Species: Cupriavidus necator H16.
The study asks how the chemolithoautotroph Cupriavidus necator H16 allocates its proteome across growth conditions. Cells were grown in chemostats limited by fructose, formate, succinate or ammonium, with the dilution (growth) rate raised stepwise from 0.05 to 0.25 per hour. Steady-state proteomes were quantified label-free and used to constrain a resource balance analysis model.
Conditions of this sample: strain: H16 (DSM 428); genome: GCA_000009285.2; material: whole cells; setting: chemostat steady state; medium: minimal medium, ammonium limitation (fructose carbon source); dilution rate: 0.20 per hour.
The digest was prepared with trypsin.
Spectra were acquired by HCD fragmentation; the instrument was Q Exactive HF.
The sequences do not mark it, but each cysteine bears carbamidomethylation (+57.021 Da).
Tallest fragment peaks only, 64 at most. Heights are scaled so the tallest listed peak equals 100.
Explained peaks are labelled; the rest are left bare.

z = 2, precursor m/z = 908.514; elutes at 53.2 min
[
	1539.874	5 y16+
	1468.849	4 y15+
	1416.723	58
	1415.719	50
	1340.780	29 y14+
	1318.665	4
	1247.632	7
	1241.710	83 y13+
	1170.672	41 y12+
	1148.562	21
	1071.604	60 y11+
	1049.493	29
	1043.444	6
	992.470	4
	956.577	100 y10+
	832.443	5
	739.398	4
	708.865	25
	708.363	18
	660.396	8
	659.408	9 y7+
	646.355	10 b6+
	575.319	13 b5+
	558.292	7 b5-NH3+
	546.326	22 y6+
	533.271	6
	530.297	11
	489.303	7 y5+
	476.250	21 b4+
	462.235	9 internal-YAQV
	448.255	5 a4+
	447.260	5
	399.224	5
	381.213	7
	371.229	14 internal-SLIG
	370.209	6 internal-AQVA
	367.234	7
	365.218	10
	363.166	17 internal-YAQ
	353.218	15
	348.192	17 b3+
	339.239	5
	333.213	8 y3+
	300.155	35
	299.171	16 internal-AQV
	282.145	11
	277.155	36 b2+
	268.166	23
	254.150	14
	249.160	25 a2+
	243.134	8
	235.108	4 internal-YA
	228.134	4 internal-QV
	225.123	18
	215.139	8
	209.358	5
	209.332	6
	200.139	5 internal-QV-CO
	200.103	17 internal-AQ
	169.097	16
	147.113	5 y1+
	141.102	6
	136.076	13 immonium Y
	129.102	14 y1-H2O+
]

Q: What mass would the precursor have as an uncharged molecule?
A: Mass (neutral) 1815.013 Da, computed as (m/z − 1.00728) × 2.

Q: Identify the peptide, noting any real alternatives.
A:
- LYAQVAVDPSLIGGVSVK - confident, 99%
Probably mixed in: ELGVPAVVGCGDATDILK [z=2] - b2+ 243.134, b3+ 300.155, b4+ 399.224, y6+ 660.396, y8+ 832.443, y9+ 992.470, y10+ 1049.493, y11+ 1148.562, y12+ 1247.632, y13+ 1318.665, y14+ 1415.719